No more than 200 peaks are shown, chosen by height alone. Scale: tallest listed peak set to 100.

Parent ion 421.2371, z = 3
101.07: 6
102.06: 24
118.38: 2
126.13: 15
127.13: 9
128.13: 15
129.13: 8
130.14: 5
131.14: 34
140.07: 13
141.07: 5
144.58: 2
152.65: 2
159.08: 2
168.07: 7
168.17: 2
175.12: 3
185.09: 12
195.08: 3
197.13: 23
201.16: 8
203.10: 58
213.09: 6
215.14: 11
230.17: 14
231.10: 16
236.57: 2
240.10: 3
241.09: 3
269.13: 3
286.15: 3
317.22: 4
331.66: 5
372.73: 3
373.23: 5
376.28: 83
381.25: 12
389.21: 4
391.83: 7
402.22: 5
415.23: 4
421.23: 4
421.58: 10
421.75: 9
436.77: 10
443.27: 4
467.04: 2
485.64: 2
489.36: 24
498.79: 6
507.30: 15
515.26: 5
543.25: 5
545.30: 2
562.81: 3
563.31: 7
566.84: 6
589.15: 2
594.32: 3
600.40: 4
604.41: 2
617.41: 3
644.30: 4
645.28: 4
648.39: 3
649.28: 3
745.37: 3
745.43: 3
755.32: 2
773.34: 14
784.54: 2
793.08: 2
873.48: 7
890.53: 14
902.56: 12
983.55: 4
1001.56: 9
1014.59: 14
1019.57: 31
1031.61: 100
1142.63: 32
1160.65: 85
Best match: TEEREQIK[TMT6plex] (confident)
Monoisotopic mass: 1260.6877 Da
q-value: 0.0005
Neutral mass: 1260.689 Da
Ion assignments:
ion	m/z
imm. Q	101.07
imm. E	102.06
tag reporter	126.13
tag reporter	127.13
tag reporter	128.13
tag reporter	129.13
tag reporter	130.14
tag reporter	131.14
a2	203.10
b2-H2O	213.09
whole tag	230.17
b2	231.10
int. ER	286.15
y1	376.28
parent^3	421.23
y5-NH3^2	443.27
y2	489.36
y6-H2O^2	507.30
int. EREQ	543.25
y3-NH3	600.40
b5	645.28
b6	773.34
y5	902.56
y6-NH3	1014.59
y6	1031.61
y7-H2O	1142.63
y7	1160.65

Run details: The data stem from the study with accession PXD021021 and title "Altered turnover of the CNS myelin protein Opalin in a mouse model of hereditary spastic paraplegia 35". The sample under study is from Mus musculus. Sample conditions: material: brain myelin; mixed conditions: wild type and FA2H knockout at 6, 13 and 17 months. Digested with trypsin. Spectra from LTQ Orbitrap Velos. Charge deconvolution was applied to those fragments whose charge was readable.